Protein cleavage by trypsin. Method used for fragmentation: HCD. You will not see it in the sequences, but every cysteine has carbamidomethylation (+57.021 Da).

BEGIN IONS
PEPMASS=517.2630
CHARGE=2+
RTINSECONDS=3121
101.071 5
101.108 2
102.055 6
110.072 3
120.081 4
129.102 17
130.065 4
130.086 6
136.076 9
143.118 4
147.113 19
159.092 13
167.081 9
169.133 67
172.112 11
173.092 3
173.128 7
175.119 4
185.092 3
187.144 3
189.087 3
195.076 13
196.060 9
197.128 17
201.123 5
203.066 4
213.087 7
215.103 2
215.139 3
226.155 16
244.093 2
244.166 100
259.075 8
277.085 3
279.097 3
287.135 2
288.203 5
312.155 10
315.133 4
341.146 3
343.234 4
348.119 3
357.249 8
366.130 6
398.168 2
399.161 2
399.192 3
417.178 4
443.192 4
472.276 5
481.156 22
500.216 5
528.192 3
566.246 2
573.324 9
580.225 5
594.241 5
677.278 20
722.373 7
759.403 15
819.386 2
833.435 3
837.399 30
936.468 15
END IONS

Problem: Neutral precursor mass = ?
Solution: The calculation (m/z − 1.00728) × 2 returns 1032.511 Da.

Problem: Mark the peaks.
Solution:
  147.113 y1 +K
  244.166 y2 +P
  357.249 y3 +I
  472.276 y4 +D
  722.373 y6 +SY
  837.399 y7 +D
  936.468 y8 +V
  197.128 b2 +PV
  312.155 b3 +D
  399.192 b4 +S
  677.278 b6 +YD
  129.102 y1-H2O
  130.086 y1-NH3
  226.155 y2-H2O
  819.386 y7-H2O
  169.133 a2
  203.066 DS internal
  215.103 VD internal
  279.097 YD internal
  348.119 DSY-H2O internal
  366.130 DSY internal
  481.156 DSYD internal
  101.108 K immonium
  136.076 Y immonium

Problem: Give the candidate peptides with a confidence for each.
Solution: PVDSYDIPK
Match probability: 99%

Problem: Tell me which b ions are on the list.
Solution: b2, b3, b4 and b6.